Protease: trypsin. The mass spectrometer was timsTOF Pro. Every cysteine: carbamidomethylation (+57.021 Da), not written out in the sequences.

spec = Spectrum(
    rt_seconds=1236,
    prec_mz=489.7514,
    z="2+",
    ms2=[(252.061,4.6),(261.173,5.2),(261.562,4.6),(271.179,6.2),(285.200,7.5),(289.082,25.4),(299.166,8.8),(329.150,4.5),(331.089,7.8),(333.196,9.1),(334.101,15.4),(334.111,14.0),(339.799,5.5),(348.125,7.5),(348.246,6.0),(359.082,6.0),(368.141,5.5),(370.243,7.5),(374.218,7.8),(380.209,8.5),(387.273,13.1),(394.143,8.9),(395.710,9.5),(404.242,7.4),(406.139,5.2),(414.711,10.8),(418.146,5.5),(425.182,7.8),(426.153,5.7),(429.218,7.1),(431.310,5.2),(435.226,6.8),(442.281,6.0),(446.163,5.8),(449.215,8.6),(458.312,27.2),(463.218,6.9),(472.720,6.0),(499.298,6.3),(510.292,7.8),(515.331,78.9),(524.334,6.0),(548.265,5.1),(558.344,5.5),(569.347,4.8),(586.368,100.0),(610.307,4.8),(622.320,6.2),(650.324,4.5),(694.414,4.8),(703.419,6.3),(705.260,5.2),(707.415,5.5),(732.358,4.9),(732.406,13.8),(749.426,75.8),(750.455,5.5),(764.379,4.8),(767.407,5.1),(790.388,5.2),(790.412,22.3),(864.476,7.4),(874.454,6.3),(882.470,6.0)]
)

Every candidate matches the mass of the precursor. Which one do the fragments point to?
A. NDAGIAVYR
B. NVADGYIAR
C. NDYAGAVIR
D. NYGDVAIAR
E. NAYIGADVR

Select C (NDYAGAVIR). Matched b and y ions stand at 1 for A, 0 for B, 5 for C, 0 for D and 0 for E.

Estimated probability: 0.99
Fragment assignments: y3 +VIR 387.273 | y4 +A 458.312 | y5 +G 515.331 | y6 +A 586.368 | y7 +Y 749.426 | y2-NH3 271.179 | y3-NH3 370.243 | y6-NH3 569.347 | y7-NH3 732.406 | b4-H2O 446.163